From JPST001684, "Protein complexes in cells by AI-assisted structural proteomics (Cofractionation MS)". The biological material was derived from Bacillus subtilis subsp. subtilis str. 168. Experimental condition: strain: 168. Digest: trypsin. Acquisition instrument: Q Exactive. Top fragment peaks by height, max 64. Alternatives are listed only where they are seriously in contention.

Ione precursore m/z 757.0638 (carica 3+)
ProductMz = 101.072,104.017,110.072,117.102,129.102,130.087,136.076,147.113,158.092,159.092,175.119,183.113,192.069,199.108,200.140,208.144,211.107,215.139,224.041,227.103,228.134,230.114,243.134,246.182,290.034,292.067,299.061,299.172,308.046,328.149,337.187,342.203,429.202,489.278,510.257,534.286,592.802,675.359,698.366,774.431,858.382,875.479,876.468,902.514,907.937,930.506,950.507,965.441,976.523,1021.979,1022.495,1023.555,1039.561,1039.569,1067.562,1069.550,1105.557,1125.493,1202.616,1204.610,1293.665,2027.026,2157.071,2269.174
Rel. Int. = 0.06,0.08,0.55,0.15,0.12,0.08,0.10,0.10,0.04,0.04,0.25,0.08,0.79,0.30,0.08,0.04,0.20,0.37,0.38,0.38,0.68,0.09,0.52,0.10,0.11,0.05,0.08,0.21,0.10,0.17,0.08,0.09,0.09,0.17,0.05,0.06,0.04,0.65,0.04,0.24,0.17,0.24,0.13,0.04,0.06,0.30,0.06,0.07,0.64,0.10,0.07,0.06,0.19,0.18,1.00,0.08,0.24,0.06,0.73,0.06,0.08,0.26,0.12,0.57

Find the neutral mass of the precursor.
From (m/z − 1.00728) × 3 we get 2268.170 Da.

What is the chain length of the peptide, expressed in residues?
19 residues long.

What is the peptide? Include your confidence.
IEVIDRGFHPETTVWSQVR (99%)

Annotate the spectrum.
imm(Q) = 101.072 | imm(H) = 110.072 | y1-NH3 = 158.092 | imm(W) = 159.092 | y1 = 175.119 | PE-CO internal = 199.108 | QV-CO internal = 200.140 | a2 = 215.139 | PE internal = 227.103 | QV internal = 228.134 | b2 = 243.134 | PET internal = 328.149 | b3 = 342.203 | PETT internal = 429.202 | y4 = 489.278 | b9++ = 534.286 | y10-H2O++ = 592.802 | y5 = 675.359 | y6 = 774.431 | y7 = 875.479 | a8 = 902.514 | b8 = 930.506 | y8 = 976.523 | a9 = 1039.569 | b9 = 1067.562 | y18-H2O++ = 1069.550 | y9 = 1105.557 | y10 = 1202.616 | b11 = 1293.665 | parent = 2269.174

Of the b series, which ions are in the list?
b2, b3, b8, b9 and b11.

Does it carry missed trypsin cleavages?
Yes; the enzyme missed 1, after R6.

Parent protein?
Uncharacterized protein YgxA (ygxA, Q04385), residues 162 to 180.